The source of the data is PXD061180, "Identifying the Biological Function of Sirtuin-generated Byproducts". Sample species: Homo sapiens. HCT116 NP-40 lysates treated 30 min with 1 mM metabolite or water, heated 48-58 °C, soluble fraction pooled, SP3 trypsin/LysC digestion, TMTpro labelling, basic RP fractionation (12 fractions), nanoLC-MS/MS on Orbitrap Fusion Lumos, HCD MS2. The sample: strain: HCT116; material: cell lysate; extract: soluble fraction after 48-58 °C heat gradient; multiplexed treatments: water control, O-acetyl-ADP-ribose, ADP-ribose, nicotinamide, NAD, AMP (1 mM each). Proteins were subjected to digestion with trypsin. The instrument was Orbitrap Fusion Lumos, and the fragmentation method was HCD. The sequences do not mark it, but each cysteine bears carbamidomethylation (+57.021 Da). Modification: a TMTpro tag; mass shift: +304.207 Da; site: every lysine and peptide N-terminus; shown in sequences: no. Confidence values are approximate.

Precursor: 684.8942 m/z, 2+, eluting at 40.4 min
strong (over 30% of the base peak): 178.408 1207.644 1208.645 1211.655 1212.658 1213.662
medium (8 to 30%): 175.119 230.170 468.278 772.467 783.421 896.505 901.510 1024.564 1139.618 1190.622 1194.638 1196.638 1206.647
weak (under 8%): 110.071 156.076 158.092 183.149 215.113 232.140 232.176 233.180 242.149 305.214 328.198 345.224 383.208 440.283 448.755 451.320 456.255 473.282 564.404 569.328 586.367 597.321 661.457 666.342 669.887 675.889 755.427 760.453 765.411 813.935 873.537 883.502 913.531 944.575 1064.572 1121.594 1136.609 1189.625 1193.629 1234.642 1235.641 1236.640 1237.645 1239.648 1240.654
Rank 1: YESVLQLGR
Confidence in the match: 0.99
Chemical formula: C55[13C]7H102N14[15N]2O18; Calculated monoisotopic mass: 1367.7734 Da; Cleavages seen: 7 of 8; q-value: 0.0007; Protein match: Arfaptin-2 (ARFIP2, P53365); Position in protein: 140-148; Protein's organism: Homo sapiens; Observed mass: 1367.774 Da
Marked peaks:
783.421  b4
772.467  y7
896.505  b5
1024.564  b6
175.119  y1
901.510  y8
468.278  b1
305.214  intact tag
597.321  b2
675.889  precursor-H2O^2
586.367  y5
328.198  y3-NH3
158.092  y1-NH3
345.224  y3
215.113  y2-NH3
232.140  y2
765.411  b4-H2O
473.282  y4
666.342  b3-H2O
440.283  a1
755.427  a4
569.328  a2
883.502  y8-H2O
456.255  y4-NH3